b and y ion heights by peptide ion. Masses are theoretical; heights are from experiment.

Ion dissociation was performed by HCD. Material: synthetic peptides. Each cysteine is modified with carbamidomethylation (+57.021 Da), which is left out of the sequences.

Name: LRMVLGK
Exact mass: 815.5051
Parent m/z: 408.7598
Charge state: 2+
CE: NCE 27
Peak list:
147.113/44% y1
204.134/68% y2
270.192/8% b2
317.218/20% y3
401.233/8% b3
500.301/48% b4
547.327/12% y5
613.385/100% b5
670.407/100% b6
END

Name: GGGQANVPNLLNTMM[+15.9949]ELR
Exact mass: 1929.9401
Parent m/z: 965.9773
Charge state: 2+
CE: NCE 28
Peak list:
175.119/3% y1
288.203/3% y2
300.130/4% b4
371.167/6% b5
417.246/2% y3
485.210/5% b6
584.279/39% b7
674.342/8% y11 2+
695.321/1% y5
723.876/2% y12 2+
796.369/5% y6
908.458/3% b10
910.412/12% y7
1021.543/2% b11
1023.496/9% y8
1136.580/3% y9
1250.623/2% y10
1347.676/100% y11
1446.744/5% y12
1560.787/4% y13
END

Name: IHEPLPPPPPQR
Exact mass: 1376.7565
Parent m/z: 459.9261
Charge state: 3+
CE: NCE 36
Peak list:
175.119/20% y1
239.126/1% b4 2+
249.145/9% y4 2+
251.150/47% b2
297.672/13% y5 2+
344.195/8% b6 2+
346.198/14% y6 2+
380.193/62% b3
394.724/1% y7 2+
400.230/20% y3
477.246/23% b4
497.283/75% y4
590.330/86% b5
594.336/100% y5
687.382/7% b6
691.389/47% y6
788.441/4% y7
END

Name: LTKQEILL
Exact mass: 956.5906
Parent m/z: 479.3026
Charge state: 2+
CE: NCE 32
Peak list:
132.102/73% y1
215.139/15% b2
245.186/63% y2
300.671/9% b5 2+
357.213/9% b6 2+
471.293/20% b4
600.335/93% b5
713.419/100% b6
743.466/26% y6
826.503/16% b7
844.514/13% y7
END

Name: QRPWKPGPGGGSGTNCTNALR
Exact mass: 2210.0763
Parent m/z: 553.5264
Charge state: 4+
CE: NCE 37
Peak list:
175.119/55% y1
285.167/34% b2
288.203/22% y2
359.240/36% y3
397.227/6% b6 2+
473.283/100% y4
559.796/12% b11 2+
568.299/18% b4
574.331/78% y5
603.312/11% b12 2+
631.823/30% b13 2+
682.347/24% b14 2+
696.394/54% b5
734.361/42% y6
739.368/22% b15 2+
848.404/12% y7
END

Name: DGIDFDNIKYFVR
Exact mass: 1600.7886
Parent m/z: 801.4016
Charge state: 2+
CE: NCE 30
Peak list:
173.056/14% b2
175.119/42% y1
274.187/22% y2
286.140/60% b3
401.167/64% b4
421.256/46% y3
527.788/14% y8 2+
548.235/12% b5
584.319/100% y4
601.322/84% y9 2+
658.835/84% y10 2+
663.262/16% b6
712.414/100% y5
715.377/22% y11 2+
743.888/52% y12 2+
777.305/16% b7
825.498/34% y6
890.389/18% b8
939.541/64% y7
1054.568/88% y8
1201.636/44% y9
1316.663/94% y10
END

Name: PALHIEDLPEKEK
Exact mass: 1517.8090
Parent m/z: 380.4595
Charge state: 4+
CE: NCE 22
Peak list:
147.113/7% y1
169.097/4% b2
202.629/4% y3 2+
210.124/12% b4 2+
266.666/5% b5 2+
276.155/6% y2
282.181/2% b3
315.676/30% y5 2+
331.187/9% b6 2+
367.533/20% y9 3+
372.219/36% y6 2+
388.701/100% b7 2+
404.250/15% y3
413.219/8% y10 3+
419.240/28% b4
429.732/6% y7 2+
445.243/28% b8 2+
450.914/13% y11 3+
458.242/8% b12 3+
474.593/51% y12 3+
493.769/2% b9 2+
494.253/24% y8 2+
532.324/2% b5
533.293/16% y4
550.795/13% y9 2+
558.290/2% b10 2+
619.325/7% y10 2+
630.346/31% y5
661.367/1% b6
743.430/2% y6
776.394/16% b7
858.457/2% y7
889.478/6% b8
END

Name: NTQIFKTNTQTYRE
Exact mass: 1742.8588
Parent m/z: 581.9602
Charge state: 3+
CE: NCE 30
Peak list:
148.060/37% y1
216.098/45% b2
304.162/7% y2
344.156/28% b3
417.229/3% b7 2+
457.241/9% b4
467.225/20% y3
524.775/4% b9 2+
568.273/61% y4
570.786/58% y9 2+
644.320/100% y10 2+
696.331/43% y5
700.862/83% y11 2+
764.891/59% y12 2+
797.379/23% y6
798.910/22% b13 2+
815.415/25% y13 2+
833.452/12% b7
911.422/25% y7
1012.469/52% y8
1140.564/13% y9
1287.633/9% y10
END

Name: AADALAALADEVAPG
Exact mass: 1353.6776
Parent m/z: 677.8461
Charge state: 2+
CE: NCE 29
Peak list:
143.081/1% b2
173.092/100% y2
244.129/11% y3
258.108/4% b3
329.146/7% b4
442.230/8% b5
513.267/9% b6
584.304/14% b7
697.388/11% b8
768.425/6% b9
883.452/3% b10
1012.495/8% b11
1111.563/4% b12
1182.600/1% b13
END

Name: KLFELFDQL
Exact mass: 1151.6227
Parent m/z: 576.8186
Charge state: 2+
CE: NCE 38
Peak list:
132.102/85% y1
242.186/21% b2
260.160/12% y2
375.187/4% y3
389.255/43% b3
518.297/51% b4
522.256/2% y4
631.381/100% b5
778.450/30% b6
893.477/32% b7
1021.535/5% b8
END

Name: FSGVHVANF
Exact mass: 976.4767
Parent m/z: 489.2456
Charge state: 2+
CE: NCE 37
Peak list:
166.086/94% y1
235.108/28% b2
264.632/5% b5 2+
280.129/13% y2
292.129/9% b3
294.150/100% y5 2+
314.166/4% b6 2+
528.257/92% b5
587.294/18% y5
627.325/47% b6
698.362/28% b7
743.383/5% y7
812.405/15% b8
830.416/17% y8
END

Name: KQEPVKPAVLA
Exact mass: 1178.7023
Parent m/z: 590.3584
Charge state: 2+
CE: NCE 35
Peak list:
203.139/77% y2
257.161/46% b2
302.207/6% y3
386.203/100% b3
397.760/3% y8 2+
404.240/6% b7 2+
439.758/23% b8 2+
470.297/63% y5
483.256/6% b4
489.293/46% b9 2+
545.835/23% b10 2+
582.325/43% b5
598.392/26% y6
710.420/43% b6
794.513/49% y8
878.509/11% b8
923.556/23% y9
977.578/26% b9
1051.615/9% y10
END

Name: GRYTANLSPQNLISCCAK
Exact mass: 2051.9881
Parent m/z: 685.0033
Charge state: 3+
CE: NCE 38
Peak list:
147.113/28% y1
214.130/3% b2
218.150/5% y2
377.193/3% b3
378.181/40% y3
388.706/3% b7 2+
432.222/4% b8 2+
478.241/5% b4
538.211/31% y4
549.278/22% b5
595.786/5% y10 2+
625.243/95% y5
663.321/100% b6
738.327/59% y6
776.405/30% b7
851.411/22% y7
863.437/83% b8
965.454/28% y8
1088.548/5% b10
1093.513/5% y9
1190.566/16% y10
1202.591/10% b11
END

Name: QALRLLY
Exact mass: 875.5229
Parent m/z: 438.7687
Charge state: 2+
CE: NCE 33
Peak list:
182.081/81% y1
200.103/7% b2
282.679/17% y4 2+
291.690/11% b5 2+
295.165/11% y2
339.221/28% y5 2+
348.232/52% b6 2+
469.288/15% b4
564.350/31% y4
582.372/15% b5
677.434/100% y5
695.456/11% b6
748.472/46% y6
END